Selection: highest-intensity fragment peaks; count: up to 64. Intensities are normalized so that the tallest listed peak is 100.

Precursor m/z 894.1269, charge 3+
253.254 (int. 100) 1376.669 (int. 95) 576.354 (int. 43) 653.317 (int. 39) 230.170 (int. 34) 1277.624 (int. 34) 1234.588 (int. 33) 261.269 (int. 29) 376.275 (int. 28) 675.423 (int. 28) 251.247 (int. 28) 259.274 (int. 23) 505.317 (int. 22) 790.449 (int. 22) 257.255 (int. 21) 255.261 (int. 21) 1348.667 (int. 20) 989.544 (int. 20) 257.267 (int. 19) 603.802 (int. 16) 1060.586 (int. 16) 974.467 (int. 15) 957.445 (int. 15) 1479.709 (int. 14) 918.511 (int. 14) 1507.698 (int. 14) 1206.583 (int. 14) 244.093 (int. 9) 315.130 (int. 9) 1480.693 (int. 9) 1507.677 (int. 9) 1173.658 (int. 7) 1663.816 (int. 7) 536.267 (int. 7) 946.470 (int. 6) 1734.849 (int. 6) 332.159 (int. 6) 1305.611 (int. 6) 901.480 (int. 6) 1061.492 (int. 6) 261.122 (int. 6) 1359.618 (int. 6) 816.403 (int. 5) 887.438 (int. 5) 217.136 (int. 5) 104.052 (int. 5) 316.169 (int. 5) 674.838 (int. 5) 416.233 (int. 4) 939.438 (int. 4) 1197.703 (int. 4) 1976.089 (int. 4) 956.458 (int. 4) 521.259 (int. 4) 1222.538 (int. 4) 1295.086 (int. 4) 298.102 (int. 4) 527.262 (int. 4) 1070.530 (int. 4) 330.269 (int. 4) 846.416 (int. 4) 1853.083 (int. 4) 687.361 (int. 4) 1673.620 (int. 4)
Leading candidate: (+229.16)-ADRDEASPYAAMLAAQDVAEK(+229.16)
Confidence in the match: confident
Not ruled out: none in contention
Mods: a TMT 6/10/11-plex tag on the N-terminus and a TMT 6/10/11-plex tag on K21
Error: +0.3 ppm
Share of listed intensity explained: 62%
Cleavages seen: 18 of 20
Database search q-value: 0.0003
Protein's organism: Mytilus galloprovincialis
Observed mass: 2679.359 Da
Order taken from the database: A1-D2, R3-D4
Annotated peaks: imm M 104.05, cleaved tag 230.17, int. QD 244.09, int. PY 261.12, int. AQD 315.13, int. AML 316.17, int. PYA 332.16, y1 376.28, b2 416.23, y2 505.32, b8-H2O²⁺ 527.26, b8²⁺ 536.27, y3 576.35, b10²⁺ 653.32, y4 675.42, b4 687.36, y5 790.45, b5 816.40, b14²⁺ 846.42, b6 887.44, y6-NH3 901.48, y6 918.51, b7-H2O 956.46, b7-NH3 957.45, b7 974.47, y7 989.54, y8 1060.59, y9 1173.66, b9 1234.59, a10 1277.62, b10 1305.61, a11 1348.67, b11 1376.67, a12 1479.71, b12 1507.70

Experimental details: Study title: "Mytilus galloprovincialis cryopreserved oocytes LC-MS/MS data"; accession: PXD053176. Taxonomy: Mytilus galloprovincialis. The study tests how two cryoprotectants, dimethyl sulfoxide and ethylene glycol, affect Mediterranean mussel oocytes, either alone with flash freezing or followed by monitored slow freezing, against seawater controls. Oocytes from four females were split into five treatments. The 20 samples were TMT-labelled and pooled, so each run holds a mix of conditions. Recorded for this sample: material: oocytes; multiplexed conditions: seawater control, DMSO 1.5 M, ethylene glycol 1.5 M, each cryoprotectant with flash freezing or monitored slow freezing; fraction: 3. Proteolytic enzyme: trypsin. Spectra from LTQ Orbitrap Elite.